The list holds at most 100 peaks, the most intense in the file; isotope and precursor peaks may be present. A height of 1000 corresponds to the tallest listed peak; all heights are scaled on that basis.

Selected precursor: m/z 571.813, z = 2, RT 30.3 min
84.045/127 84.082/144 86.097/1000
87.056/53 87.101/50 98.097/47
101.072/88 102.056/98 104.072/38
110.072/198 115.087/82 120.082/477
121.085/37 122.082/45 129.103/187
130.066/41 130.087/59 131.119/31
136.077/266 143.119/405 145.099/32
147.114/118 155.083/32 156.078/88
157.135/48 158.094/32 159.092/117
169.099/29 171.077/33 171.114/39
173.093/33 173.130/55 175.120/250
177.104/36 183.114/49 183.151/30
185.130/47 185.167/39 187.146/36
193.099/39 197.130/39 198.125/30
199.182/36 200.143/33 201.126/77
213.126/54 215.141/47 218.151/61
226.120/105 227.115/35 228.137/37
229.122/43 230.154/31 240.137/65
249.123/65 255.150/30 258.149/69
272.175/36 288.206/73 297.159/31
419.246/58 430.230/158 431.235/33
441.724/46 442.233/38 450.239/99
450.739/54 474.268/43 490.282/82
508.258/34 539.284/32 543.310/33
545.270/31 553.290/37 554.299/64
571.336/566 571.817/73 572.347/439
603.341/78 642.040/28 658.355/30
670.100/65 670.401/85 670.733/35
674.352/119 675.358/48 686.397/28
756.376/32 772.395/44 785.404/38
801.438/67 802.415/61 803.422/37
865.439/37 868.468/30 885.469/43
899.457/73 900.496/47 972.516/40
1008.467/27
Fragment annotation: y(1) +K (147.11); y(2) +A (218.15); y(4) +PD (430.23); y(5) +D (545.27); y(6) +I (658.36); y(7) +N (772.40); y(8) +L (885.47); y(9) +S (972.52); b(1) +(+57.02)-L (171.11); b(2) +S (258.15); y(1)-H2O (129.10); y(1)-NH3 (130.09); y(2)-NH3 (201.13); b(2)-H2O (240.14); a(1) (143.12); a(2) (230.15); Imm-K-NH3 (84.08); Imm-L/I (86.10); Imm-N (87.06); Imm-L/I M+1 (87.10); y(4) M+1 (431.24)
Top candidate: (+57.02)-LSLNIDPDAK - 0.75; alternatively other - 0.25
Observed mass: 1141.611 Da

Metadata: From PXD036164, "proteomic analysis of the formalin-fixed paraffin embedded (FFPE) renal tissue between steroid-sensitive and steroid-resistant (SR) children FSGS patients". Organism of origin: Homo sapiens. Proteolysis: trypsin. Measured on Q Exactive HF (HCD).